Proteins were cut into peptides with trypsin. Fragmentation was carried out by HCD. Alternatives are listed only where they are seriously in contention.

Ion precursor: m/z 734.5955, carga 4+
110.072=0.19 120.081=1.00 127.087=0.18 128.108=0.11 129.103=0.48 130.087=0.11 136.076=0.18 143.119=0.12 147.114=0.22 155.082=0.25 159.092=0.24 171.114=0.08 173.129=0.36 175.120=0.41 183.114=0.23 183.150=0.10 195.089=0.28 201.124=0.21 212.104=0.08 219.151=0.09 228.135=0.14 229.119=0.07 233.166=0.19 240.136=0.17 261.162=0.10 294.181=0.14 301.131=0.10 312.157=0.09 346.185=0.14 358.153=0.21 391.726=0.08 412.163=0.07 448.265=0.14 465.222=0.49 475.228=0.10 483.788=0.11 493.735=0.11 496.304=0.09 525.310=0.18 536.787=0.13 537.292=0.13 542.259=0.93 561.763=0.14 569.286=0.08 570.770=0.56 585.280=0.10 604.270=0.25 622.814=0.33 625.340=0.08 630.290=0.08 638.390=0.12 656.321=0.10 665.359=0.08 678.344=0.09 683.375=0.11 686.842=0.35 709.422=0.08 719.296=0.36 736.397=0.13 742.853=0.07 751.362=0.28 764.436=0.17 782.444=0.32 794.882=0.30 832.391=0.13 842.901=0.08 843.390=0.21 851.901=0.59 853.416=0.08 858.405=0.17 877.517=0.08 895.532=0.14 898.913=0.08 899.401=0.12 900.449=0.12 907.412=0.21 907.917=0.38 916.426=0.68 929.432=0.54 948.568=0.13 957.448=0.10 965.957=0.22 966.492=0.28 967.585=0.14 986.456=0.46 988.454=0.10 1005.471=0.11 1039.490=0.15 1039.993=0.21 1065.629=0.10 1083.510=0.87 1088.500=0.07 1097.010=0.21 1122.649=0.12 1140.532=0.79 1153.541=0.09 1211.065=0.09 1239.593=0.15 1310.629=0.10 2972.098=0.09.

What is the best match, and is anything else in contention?
VTEWNLDFVENSEQGDRYQELAHR (near certain, 99%)

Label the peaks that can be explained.
- Imm-H, 110.072
- Imm-F, 120.081
- Imm-Y, 136.076
- Imm-W, 159.092
- a(2), 173.129
- y(1), 175.120
- b(2)-H2O, 183.114
- b(2), 201.124
- b(3)-H2O, 312.157
- y(4), 496.304
- y(8) 2+, 536.787
- y(8) 2+ isotope, 537.292
- y(10) 2+, 622.814
- y(5), 625.340
- b(5), 630.290
- y(11) 2+, 686.842
- y(12)-NH3 2+, 742.853
- y(12) 2+, 751.362
- y(13) 2+, 794.882
- y(14)-H2O 2+, 842.901
- y(14)-NH3 2+, 843.390
- y(14) 2+, 851.901
- b(7), 858.405
- y(15)-H2O 2+, 907.412
- y(15)-NH3 2+, 907.917
- y(15) 2+, 916.426
- y(16)-NH3 2+, 957.448
- y(16) 2+, 965.957
- b(8)-NH3, 988.454
- b(8), 1005.471
- y(17) 2+, 1039.490
- y(17) 2+ isotope, 1039.993
- y(18)-NH3 2+, 1088.500
- y(18) 2+, 1097.010
- y(19) 2+, 1153.541

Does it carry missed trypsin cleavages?
n = 1; after R17.

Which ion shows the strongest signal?
The peak at m/z 120.081 is Imm-F: the immonium ion of phenylalanine.

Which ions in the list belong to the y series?
y1, y4, y5, y8, y10, y11, y12, y13, y14, y15, y16, y17, y18 and y19.

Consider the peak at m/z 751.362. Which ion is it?
Peak at m/z 751.362, assigned y(12) 2+: the last 12 residues (EQGDRYQELAHR), charge 2+.